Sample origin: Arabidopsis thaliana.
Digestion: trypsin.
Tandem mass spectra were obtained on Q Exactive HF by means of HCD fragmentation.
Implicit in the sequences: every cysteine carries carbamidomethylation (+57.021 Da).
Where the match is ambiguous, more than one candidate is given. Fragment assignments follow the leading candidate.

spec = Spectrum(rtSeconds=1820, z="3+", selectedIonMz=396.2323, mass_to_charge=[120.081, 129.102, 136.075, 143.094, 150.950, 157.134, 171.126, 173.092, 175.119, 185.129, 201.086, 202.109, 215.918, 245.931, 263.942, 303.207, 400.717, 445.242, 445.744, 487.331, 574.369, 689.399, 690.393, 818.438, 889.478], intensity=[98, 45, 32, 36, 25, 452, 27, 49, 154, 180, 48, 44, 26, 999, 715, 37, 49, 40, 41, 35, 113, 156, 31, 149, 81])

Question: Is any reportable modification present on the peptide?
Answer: None to report.

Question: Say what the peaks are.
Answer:
175.119 y(1) +R
487.331 y(4) +ALK
574.369 y(5) +S
689.399 y(6) +D
818.438 y(7) +E
889.478 y(8) +A
445.242 y(8)^2+
185.129 b(2) +AL
400.717 y(7)-18^2+
157.134 a(2)
445.744 y(8)^2+ M+1

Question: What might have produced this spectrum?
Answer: {"ALLAEDSALKR": "99%"}

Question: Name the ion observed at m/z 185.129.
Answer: The peak at m/z 185.129 is assigned to b(2), which represents the first 2 residues (AL), charge 1+.

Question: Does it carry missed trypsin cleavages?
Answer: The chain stayed uncut after K10, which makes 1.

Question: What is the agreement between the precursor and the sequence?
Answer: Expected m/z 396.2312; deviation +2.8 ppm.